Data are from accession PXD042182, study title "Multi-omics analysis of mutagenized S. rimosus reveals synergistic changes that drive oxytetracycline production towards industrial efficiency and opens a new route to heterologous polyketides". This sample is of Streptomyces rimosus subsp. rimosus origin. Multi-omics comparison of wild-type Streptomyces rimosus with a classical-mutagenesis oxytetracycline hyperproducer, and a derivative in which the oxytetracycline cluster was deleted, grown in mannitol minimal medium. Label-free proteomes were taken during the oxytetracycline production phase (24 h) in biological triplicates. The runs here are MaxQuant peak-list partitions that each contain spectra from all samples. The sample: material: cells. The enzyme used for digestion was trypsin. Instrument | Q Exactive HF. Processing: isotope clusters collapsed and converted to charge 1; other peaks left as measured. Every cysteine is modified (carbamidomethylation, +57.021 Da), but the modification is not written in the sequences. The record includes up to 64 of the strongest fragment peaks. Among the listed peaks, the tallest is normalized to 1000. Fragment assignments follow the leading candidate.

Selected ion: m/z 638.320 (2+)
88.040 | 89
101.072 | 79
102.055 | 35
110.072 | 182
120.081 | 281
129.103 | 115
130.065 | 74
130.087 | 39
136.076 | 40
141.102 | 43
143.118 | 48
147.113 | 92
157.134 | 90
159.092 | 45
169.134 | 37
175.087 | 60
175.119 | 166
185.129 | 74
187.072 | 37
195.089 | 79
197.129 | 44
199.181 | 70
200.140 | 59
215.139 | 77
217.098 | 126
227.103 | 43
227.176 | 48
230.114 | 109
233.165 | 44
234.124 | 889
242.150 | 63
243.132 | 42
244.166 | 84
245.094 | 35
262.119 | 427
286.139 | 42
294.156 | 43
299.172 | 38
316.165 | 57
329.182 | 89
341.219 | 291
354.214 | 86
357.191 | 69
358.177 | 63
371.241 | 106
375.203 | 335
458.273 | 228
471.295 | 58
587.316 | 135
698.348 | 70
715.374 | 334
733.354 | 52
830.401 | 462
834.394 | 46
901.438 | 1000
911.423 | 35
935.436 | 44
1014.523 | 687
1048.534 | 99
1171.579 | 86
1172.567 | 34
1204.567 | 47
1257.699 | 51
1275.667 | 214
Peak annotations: y1 +R (175.12) | y3 +PV (371.24) | y4 +S (458.27) | y5 +E (587.32) | y6 +Q (715.37) | y7 +D (830.40) | y8 +A (901.44) | y9 +L (1014.52) | b2 +NF (262.12) | b3 +L (375.20) | y3-NH3 (354.21) | y6-NH3 (698.35) | b2-NH3 (245.09) | b3-H2O (357.19) | b3-NH3 (358.18) | a2 (234.12) | int LA-CO (157.13) | int PV-CO (169.13) | int LA (185.13) | int AD (187.07) | int PV (197.13) | imm(D) (88.04) | imm(Q) (101.07) | imm(E) (102.06) | imm(F) (120.08)
Sequence: NFLADQESPVR (confident)
Calculated monoisotopic mass: 1274.6255 Da; Protein match: Phenolphthiocerol synthesis polyketide synthase type I Pks15/1 (SRIMR7_01755, A0ABY3YSW9); Position in protein: 3955-3965; Species: Streptomyces rimosus; Measured neutral mass: 1274.625 Da; Residues whose order the peaks leave open: N1-F2, P9-V10